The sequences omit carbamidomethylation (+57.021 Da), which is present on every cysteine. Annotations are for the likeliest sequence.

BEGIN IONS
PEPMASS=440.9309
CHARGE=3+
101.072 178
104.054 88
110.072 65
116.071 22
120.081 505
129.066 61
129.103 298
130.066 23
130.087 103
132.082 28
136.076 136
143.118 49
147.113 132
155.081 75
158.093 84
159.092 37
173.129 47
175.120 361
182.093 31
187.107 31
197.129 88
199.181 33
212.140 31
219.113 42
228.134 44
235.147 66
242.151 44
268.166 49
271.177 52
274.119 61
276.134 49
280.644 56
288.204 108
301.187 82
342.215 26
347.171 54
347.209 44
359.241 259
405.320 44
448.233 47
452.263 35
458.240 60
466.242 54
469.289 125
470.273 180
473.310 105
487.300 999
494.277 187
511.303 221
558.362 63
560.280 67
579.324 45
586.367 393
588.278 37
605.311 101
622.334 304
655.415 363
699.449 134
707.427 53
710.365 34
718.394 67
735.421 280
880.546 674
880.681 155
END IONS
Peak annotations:
- 175.120: y1 +R
- 288.204: y2 +L
- 359.241: y3 +A
- 487.300: y4 +Q
- 586.367: y5 +V
- 699.449: y6 +L
- 347.209: b3 +KFA
- 494.277: b4 +F
- 622.334: b5 +Q
- 735.421: b6 +L
- 158.093: y1-17
- 271.177: y2-17
- 342.215: y3-17
- 469.289: y4-18
- 470.273: y4-17
- 605.311: b5-17
- 718.394: b6-17
- 707.427: a6
- 219.113: int(FA)
- 228.134: int(VQ)
- 242.151: int(QL)
- 276.134: int(FQ)
- 347.171: int(AFQ)
- 101.072: imm(Q)
- 120.081: imm(F)
Peptide: KFAFQLVQALR
Assignment confidence: confident, 99%
Other contenders: nothing close
Formula: C63H101N17O14
Monoisotopic mass: 1319.7714 Da
Error: -0.4 ppm
Share of listed intensity explained: 56%
Backbone bonds with an ion: 8 of 10
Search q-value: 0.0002
Stretches of unproven order: K1-A3

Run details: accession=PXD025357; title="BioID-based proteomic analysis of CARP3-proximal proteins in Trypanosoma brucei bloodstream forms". This sample is of Trypanosoma brucei origin. The sample: material: cells; time: bloodstream form. Digestion: trypsin. The instrument was Q Exactive. The peak lists were processed by MaxQuant, which moves fragments of known charge to their 1+ m/z.